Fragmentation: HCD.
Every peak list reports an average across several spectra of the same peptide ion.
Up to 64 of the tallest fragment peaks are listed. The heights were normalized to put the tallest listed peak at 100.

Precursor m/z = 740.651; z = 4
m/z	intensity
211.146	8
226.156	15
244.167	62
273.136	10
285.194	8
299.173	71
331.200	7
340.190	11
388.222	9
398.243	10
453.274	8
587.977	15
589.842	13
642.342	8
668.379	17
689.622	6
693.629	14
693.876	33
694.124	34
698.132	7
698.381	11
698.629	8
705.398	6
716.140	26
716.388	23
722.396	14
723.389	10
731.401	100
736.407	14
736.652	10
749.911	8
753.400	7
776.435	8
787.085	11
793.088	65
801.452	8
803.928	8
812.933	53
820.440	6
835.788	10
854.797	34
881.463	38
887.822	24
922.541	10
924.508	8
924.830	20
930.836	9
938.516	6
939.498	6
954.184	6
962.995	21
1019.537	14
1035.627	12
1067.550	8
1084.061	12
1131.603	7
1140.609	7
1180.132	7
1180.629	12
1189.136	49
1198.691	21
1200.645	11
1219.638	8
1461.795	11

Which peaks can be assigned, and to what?
731.401 [y14^2+] | 299.173 [b3] | 793.088 [y21^3+] | 244.167 [y2] | 812.933 [y15^2+] | 1189.136 [y21^2+] | 881.463 [y16^2+] | 854.797 [y23^3+] | 887.822 [y24^3+] | 962.995 [y17^2+] | 1198.691 [b11] | 668.379 [b12^2+] | 226.156 [y2-18] | 587.977 [y16^3+] | 1019.537 [y18^2+] | 736.407 [prec-17^4+] | 722.396 [y14-18^2+] | 589.842 [y11^2+] | 1084.061 [y19^2+] | 1035.627 [b10] | 1180.629 [y21-18^2+ isotope] | 1461.795 [y14] | 340.190 [internal PLE] | 698.381 [y25^4+ isotope] | 398.243 [b4] | 922.541 [b9] | 835.788 [y22^3+] | 736.652 [prec-17^4+ isotope] | 388.222 [y4] | 453.274 [internal PLEL] | 698.629 [y25^4+ 2nd isotope] | 211.146 [internal PL] | 749.911 [b13^2+] | 803.928 [y15-18^2+] | 776.435 [y8] | 285.194 [internal VGK] | 1131.603 [y20-18^2+] | 753.400 [internal PLELYH] | 331.200 [y3] | 698.132 [y25^4+] | 1180.132 [y21-18^2+] | 1140.609 [y20^2+] | 954.184 [y26^3+] | 705.398 [y7] | 820.440 [b22^3+]

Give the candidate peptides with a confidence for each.
VAQVGKPLELYHYPADRFVAGFIGSPK
Probability correct: 0.99
Alternatives: none found